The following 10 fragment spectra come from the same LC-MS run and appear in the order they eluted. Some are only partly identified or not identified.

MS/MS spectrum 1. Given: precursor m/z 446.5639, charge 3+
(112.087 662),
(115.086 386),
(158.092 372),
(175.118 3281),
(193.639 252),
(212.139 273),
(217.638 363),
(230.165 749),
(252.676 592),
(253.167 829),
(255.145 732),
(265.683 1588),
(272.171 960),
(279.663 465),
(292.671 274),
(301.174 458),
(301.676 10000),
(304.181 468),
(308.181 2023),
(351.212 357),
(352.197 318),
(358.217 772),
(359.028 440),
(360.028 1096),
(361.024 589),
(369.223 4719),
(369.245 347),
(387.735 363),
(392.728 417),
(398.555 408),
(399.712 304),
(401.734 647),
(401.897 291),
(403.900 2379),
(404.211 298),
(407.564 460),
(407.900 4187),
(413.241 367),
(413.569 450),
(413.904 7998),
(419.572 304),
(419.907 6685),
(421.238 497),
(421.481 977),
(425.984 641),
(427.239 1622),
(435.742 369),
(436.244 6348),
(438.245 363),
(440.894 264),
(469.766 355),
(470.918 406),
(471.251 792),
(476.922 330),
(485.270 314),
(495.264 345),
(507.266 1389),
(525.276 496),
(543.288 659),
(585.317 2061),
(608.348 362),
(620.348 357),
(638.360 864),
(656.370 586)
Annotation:
- 175.118: y1 +R
- 272.171: y2 +P
- 369.223: y3 +P
- 193.639: b1²⁺ +(tmt)-R
- 301.676: b3²⁺ +TD
- 358.217: b4²⁺ +L
- 401.734: b5²⁺ +S
- 158.092: y1-NH3
- 255.145: y2-NH3
- 351.212: y3-H2O
- 352.197: y3-NH3
- 438.245: y4-H3PO4
- 525.276: y5-H3PO4
- 638.360: y6-H3PO4
- 585.317: b3-NH3
- 292.671: b3-H2O²⁺
- 392.728: b5-H2O²⁺
- 436.244: b6-H3PO4²⁺
- 413.904: p-H3PO4³⁺
- 112.087: immonium R-NH3
Hits:
#1 (tmt)-RTDLSS(ph)PPR (highly likely, 90%)
#2 (tmt)-RTDLS(ph)SPPR (less likely, 10%)
Localization is not certain.
Precursor mass error: -0.3 ppm
Observed mass: 1336.670 Da

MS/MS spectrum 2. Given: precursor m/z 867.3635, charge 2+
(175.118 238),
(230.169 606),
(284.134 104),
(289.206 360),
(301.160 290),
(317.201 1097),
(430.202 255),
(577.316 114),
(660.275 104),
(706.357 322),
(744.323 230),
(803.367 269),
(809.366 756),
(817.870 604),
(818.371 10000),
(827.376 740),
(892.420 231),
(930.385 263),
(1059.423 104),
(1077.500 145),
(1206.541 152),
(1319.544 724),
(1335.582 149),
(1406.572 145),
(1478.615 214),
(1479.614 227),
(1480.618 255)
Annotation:
- 175.118: y1 +R
- 317.201: b1 +(tmt)-S
- 577.316: b3 +PY
- 706.357: b4 +E
- 892.420: b6 +GE
- 1077.500: b8 +GQ
- 1206.541: b9 +E
- 1335.582: b10 +E
- 301.160: y3-H3PO4
- 430.202: y4-H3PO4
- 744.323: y7-H3PO4
- 930.385: y9-H3PO4
- 1059.423: y10-H3PO4
- 1319.544: y12-H3PO4
- 660.275: y12-H3PO4²⁺
- 289.206: a1
- 818.371: p-H3PO4²⁺
- 230.169: cleaved tag
Hits:
#1 (tmt)-SPYEGEGQEEGS(ph)R (almost certain, 99%)
Precursor mass error: -1.1 ppm
Observed mass: 1732.712 Da

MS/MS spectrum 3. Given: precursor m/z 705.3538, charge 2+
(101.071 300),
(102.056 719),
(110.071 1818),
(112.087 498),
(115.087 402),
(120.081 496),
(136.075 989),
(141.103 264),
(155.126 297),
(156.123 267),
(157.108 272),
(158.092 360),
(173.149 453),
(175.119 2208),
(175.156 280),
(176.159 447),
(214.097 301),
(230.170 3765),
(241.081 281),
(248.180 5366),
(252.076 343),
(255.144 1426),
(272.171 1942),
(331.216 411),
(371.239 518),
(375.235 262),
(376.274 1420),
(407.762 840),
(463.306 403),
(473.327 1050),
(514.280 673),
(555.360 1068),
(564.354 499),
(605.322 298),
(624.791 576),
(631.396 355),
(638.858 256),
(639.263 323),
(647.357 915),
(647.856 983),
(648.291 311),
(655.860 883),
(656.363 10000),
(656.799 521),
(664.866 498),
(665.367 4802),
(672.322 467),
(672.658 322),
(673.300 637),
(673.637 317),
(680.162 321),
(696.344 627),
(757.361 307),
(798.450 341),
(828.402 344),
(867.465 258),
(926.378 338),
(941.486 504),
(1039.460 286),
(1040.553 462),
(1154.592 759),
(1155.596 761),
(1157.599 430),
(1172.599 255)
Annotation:
- 175.119: y1 +R
- 272.171: y2 +P
- 371.239: y3 +V
- 555.360: y5 +AL
- 798.450: y7 +NE
- 331.216: b1 +(tmt)-T
- 926.378: b6
- 1039.460: b7 +L
- 157.108: y1-H2O
- 158.092: y1-NH3
- 255.144: y2-NH3
- 867.465: y8-H3PO4
- 514.280: b3-H3PO4
- 757.361: b5-H3PO4
- 828.402: b6-H3PO4
- 941.486: b7-H3PO4
- 1040.553: b8-H3PO4
- 656.363: p-H3PO4²⁺
- 696.344: p-H2O²⁺
- 102.056: immonium E
- 112.087: immonium R-NH3
- 230.170: cleaved tag
Hits:
#1 (tmt)-TNS(ph)NEALVPR (almost certain, 99%)
Precursor mass error: +1.1 ppm
Observed mass: 1408.693 Da

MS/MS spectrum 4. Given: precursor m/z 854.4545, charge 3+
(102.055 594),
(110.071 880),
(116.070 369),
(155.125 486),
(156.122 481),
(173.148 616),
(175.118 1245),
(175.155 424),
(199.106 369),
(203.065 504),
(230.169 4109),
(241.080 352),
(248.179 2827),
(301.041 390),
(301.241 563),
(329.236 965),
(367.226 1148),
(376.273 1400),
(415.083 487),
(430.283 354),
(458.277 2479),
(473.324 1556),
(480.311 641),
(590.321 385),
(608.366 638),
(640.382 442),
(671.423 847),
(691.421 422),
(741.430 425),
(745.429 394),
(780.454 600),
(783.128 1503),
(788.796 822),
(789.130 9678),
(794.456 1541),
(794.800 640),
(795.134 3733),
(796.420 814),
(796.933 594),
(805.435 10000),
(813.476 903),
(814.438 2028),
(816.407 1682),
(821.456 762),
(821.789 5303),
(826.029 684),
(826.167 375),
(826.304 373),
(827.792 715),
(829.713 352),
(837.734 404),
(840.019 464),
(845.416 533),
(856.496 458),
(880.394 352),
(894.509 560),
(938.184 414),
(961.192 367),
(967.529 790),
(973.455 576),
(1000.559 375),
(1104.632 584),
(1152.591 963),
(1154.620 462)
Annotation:
- 376.273: y1 +K(tmt)
- 640.382: y3 +YT
- 741.430: y4 +T
- 367.226: b1 +(tmt)-H
- 480.311: b2 +I
- 608.366: b3 +Q
- 745.429: b4 +H
- 691.421: y8-H3PO4²⁺
- 805.435: b10-H3PO4²⁺
- 845.416: b10-H2O²⁺
- 821.789: p-H3PO4³⁺
- 110.071: immonium H
- 230.169: cleaved tag
Hits:
#1 (tmt)-HIQHLGS(ph)TK(tmt)S(ph)LTYTK(tmt) (more likely than not, 80%)
#2 (tmt)-HIQHLGS(ph)T(ph)K(tmt)SLTYTK(tmt) (less likely, 10%)
#3 (tmt)-HIQHLGST(ph)K(tmt)S(ph)LTYTK(tmt) (less likely, 10%)
Localization is not certain.
Observed mass: 2560.342 Da

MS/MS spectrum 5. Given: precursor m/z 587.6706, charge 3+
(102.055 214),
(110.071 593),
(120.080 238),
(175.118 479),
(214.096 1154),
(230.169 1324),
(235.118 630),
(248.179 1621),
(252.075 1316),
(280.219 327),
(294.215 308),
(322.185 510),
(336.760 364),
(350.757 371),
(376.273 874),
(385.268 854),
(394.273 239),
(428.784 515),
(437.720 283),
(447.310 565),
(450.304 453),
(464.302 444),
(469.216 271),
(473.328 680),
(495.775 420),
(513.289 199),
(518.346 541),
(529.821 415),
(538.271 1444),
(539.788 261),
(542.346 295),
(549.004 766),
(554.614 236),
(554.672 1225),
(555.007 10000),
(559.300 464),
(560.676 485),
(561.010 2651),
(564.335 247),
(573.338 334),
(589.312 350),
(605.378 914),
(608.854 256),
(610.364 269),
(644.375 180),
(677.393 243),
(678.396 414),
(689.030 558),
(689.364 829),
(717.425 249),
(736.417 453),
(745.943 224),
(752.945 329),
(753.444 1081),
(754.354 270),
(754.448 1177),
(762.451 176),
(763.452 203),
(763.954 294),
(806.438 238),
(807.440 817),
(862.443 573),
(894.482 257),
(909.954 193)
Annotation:
- 376.273: y1 +K(tmt)
- 447.310: y2 +A
- 518.346: y3 +A
- 605.378: y4 +S
- 736.417: y5 +M
- 894.482: y7 +SA
- 294.215: b1²⁺ +(tmt)-K(tmt)
- 350.757: b2²⁺ +L
- 513.289: b5²⁺ +S(ph)SA
- 385.268: b3-H3PO4²⁺
- 428.784: b4-H3PO4²⁺
- 464.302: b5-H3PO4²⁺
- 529.821: b6-H3PO4²⁺
- 573.338: b7-H3PO4²⁺
- 608.854: b8-H3PO4²⁺
- 644.375: b9-H3PO4²⁺
- 555.007: p-H3PO4³⁺
- 230.169: cleaved tag
Hits:
#1 (tmt)-K(tmt)LS(ph)SAMSAAK(tmt) (highly likely, 90%)
#2 (tmt)-K(tmt)LSS(ph)AMSAAK(tmt) (less likely, 10%)
Localization is not certain.
Precursor mass error: +1.3 ppm
Observed mass: 1759.990 Da

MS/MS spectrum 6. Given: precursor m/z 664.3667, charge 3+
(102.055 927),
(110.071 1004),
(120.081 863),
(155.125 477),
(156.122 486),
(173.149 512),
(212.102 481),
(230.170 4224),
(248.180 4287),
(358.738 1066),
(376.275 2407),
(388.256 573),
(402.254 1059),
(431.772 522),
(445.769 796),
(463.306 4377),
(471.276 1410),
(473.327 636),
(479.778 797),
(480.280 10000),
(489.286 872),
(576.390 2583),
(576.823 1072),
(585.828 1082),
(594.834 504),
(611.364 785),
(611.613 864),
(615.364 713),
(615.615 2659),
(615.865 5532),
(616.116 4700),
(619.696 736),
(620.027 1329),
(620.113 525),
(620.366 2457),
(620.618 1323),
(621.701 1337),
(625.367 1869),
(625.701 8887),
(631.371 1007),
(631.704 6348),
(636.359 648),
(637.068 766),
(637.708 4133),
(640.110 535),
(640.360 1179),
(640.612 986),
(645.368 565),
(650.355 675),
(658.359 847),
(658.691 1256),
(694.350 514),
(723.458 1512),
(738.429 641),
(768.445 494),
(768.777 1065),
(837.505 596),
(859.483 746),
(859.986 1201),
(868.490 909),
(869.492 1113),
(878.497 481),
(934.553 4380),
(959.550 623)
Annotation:
- 376.275: y1 +K(tmt)
- 463.306: y2 +S
- 576.390: y3 +L
- 723.458: y4 +F
- 837.505: y5 +N
- 934.553: y6 +P
- 358.738: b2²⁺ +(tmt)-K(tmt)E
- 402.254: b3²⁺ +S
- 445.769: b4²⁺ +S
- 959.550: b5-H3PO4
- 480.280: b5-H3PO4²⁺
- 585.828: b7-H3PO4²⁺
- 631.704: p-H3PO4³⁺
- 658.359: p-H2O³⁺
- 658.691: p-NH3³⁺
- 102.055: immonium E
- 120.081: immonium F
- 230.170: cleaved tag
Hits:
#1 (tmt)-K(tmt)ESSS(ph)PNFLSK(tmt) (highly likely, 95%)
Precursor mass error: +1.9 ppm
Observed mass: 1990.078 Da

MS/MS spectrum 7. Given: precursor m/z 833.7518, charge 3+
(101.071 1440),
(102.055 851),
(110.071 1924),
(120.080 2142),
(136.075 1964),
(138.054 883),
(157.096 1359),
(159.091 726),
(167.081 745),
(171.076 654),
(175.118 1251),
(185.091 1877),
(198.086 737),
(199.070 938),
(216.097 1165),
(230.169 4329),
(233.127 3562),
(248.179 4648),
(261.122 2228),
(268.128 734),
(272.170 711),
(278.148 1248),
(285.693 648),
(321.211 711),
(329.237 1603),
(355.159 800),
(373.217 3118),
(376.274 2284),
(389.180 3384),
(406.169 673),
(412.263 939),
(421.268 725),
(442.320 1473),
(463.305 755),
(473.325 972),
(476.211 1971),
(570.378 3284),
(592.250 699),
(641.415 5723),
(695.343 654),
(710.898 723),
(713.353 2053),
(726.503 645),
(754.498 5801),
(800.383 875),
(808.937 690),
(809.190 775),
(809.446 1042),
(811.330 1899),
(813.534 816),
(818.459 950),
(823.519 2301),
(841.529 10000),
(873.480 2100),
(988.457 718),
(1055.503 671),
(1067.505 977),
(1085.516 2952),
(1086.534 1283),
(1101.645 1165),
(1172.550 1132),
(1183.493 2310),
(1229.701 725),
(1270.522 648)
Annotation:
- 175.118: y1 +R
- 373.217: y3 +PT
- 811.330: y7
- 406.169: y7²⁺
- 1183.493: y11
- 592.250: y11²⁺
- 1270.522: y12 +S
- 329.237: b1 +(tmt)-V
- 442.320: b2 +L
- 570.378: b3 +Q
- 641.415: b4 +A
- 754.498: b5 +L
- 841.529: b6 +S
- 1101.645: b8 +PY
- 1229.701: b9 +Q
- 713.353: y7-H3PO4
- 800.383: y8-H3PO4
- 988.457: y10-H3PO4
- 1085.516: y11-H3PO4
- 1172.550: y12-H3PO4
- 823.519: b6-H2O
- 726.503: a5
- 813.534: a6
- 157.096: SP-CO internal
- 167.081: SP-H2O internal
- 185.091: SP internal
- 198.086: QS-H2O internal
- 216.097: QS internal
- 233.127: PY-CO internal
- 261.122: PY internal
- 389.180: PYQ internal
- 476.211: SPYQ internal
- 101.071: immonium Q
- 136.075: immonium Y
- 230.169: cleaved tag
Hits:
#1 (tmt)-VLQALSPYQSPSTSPSSS(ph)PTR (more likely than not, 75%)
#2 (tmt)-VLQALSPYQSPSTSPSS(ph)SPTR (less likely, 15%)
#3 (tmt)-VLQALSPYQSPSTSPS(ph)SSPTR (less likely, 5%)
Localization is not certain.
Observed mass: 2498.234 Da

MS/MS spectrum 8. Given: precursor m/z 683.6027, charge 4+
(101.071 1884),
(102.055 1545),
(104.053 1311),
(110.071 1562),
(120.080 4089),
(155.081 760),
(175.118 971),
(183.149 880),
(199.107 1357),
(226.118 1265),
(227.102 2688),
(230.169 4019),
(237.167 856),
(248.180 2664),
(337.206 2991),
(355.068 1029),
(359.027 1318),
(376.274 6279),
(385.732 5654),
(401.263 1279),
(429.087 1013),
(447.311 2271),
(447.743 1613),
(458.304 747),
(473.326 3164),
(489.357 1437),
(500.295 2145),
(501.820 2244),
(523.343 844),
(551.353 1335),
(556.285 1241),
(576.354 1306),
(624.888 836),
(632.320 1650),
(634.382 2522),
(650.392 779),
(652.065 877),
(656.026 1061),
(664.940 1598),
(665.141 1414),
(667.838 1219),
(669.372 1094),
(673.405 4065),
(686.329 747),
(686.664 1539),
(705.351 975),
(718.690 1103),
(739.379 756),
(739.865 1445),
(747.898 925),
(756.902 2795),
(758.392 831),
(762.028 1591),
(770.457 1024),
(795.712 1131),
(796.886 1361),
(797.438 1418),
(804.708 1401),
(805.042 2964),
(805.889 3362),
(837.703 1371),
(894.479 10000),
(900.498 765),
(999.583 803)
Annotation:
- 175.118: y1 +R
- 556.285: y4 +FFS
- 669.372: y5 +L
- 894.479: y8 +PGA
- 447.743: y8²⁺
- 401.263: b3²⁺ +(tmt)-VK(tmt)D
- 705.351: b9²⁺
- 805.889: b11²⁺ +SN
- 999.583: b5-H3PO4
- 500.295: b5-H3PO4²⁺
- 632.320: b7-H2O²⁺
- 667.838: b8-H2O²⁺
- 739.865: b10-H2O²⁺
- 756.902: b11-H3PO4²⁺
- 796.886: b11-H2O²⁺
- 226.118: PGA internal
- 101.071: immonium Q
- 102.055: immonium E
- 120.080: immonium F
- 230.169: cleaved tag
Hits:
#1 (tmt)-VK(tmt)DES(ph)PSAGSNVQPGALFFSR (highly likely, 85%)
Precursor mass error: +1.2 ppm
Observed mass: 2730.382 Da

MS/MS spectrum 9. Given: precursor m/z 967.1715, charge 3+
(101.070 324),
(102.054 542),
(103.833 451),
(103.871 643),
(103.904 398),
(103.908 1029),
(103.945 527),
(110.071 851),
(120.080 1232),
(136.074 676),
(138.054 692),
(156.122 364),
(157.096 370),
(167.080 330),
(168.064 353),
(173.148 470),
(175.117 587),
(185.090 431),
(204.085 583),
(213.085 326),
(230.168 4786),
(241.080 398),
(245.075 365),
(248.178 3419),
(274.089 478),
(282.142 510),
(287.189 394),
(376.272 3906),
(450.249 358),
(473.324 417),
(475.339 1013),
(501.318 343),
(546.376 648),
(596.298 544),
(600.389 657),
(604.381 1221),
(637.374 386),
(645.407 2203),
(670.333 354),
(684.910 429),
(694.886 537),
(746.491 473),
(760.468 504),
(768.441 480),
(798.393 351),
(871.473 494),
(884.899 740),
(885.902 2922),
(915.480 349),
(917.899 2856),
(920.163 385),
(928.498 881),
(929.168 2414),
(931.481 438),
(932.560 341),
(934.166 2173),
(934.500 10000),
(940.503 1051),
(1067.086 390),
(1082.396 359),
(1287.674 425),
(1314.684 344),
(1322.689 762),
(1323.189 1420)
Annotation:
- 376.272: y1 +K(tmt)
- 546.376: y3 +GI
- 746.491: y5 +SL
- 932.560: y7 +GE
- 645.407: y8²⁺ +K(tmt)
- 768.441: y10²⁺ +MD
- 287.189: b1 +(tmt)-G
- 450.249: b2 +Y
- 670.333: b4 +GY
- 798.393: b6 +GA
- 934.500: p-H3PO4³⁺
- 102.054: immonium E
- 136.074: immonium Y
- 230.168: cleaved tag
Hits:
#1 (tmt)-GYGYGAGAGTLS(ph)MDK(tmt)GESLGIK(tmt) (about even, 50%)
#2 (tmt)-GYGYGAGAGT(ph)LSMDK(tmt)GESLGIK(tmt) (about even, 40%)
Localization is not certain.
Observed mass: 2898.493 Da

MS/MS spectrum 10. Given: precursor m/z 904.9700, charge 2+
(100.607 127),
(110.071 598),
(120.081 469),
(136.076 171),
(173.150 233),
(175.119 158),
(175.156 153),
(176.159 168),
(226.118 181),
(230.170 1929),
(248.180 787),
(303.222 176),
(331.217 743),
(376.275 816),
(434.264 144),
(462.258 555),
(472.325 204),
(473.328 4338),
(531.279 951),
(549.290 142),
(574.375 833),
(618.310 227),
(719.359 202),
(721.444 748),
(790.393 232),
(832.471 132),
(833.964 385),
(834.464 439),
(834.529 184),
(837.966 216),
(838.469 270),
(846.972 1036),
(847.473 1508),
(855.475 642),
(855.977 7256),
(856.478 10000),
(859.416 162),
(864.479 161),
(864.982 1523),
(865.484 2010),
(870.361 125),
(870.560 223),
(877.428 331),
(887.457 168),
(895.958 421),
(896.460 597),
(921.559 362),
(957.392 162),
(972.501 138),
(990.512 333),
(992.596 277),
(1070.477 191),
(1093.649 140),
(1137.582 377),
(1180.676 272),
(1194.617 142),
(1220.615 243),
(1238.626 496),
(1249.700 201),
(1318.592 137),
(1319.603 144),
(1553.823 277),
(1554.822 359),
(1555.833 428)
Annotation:
- 376.275: y1 +K(tmt)
- 473.328: y2 +P
- 574.375: y3 +T
- 721.444: y4 +F
- 834.529: y5 +I
- 921.559: y6 +S
- 992.596: y7 +A
- 1093.649: y8 +T
- 1180.676: y9 +S
- 331.217: b1 +(tmt)-T
- 462.258: b2 +M
- 1249.700: y10-H3PO4
- 531.279: b3-H3PO4
- 618.310: b4-H3PO4
- 719.359: b5-H3PO4
- 790.393: b6-H3PO4
- 870.361: b6-H2O
- 877.428: b7-H3PO4
- 957.392: b7-H2O
- 990.512: b8-H3PO4
- 1070.477: b8-H2O
- 1137.582: b9-H3PO4
- 1238.626: b10-H3PO4
- 1318.592: b10-H2O
- 303.222: a1
- 434.264: a2
- 855.977: p-H3PO4²⁺
- 895.958: p-H2O²⁺
- 896.460: p-NH3²⁺
- 120.081: immonium F
- 230.170: cleaved tag
- 856.478: p-H3PO4²⁺ M+1
- 1319.603: b10-H2O M+1
Hits:
#1 (tmt)-TMS(ph)STASIFTPK(tmt) (more likely than not, 65%)
#2 (tmt)-TMSS(ph)TASIFTPK(tmt) (less likely, 30%)
Localization is not certain.
Observed mass: 1807.925 Da

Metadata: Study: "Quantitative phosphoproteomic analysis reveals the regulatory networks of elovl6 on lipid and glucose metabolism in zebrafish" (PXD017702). The sample was taken from Danio rerio. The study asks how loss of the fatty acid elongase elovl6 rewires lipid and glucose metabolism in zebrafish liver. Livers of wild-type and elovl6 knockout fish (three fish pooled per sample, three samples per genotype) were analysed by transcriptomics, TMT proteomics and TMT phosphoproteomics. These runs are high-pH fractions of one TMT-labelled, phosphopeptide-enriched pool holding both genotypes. Experimental condition: material: liver; extract: IMAC phosphopeptide enrichment; tmt mix: wild type and elovl6 knockout livers. The proteins were cleaved with trypsin. Spectra were acquired by HCD fragmentation; the instrument was Q Exactive Plus.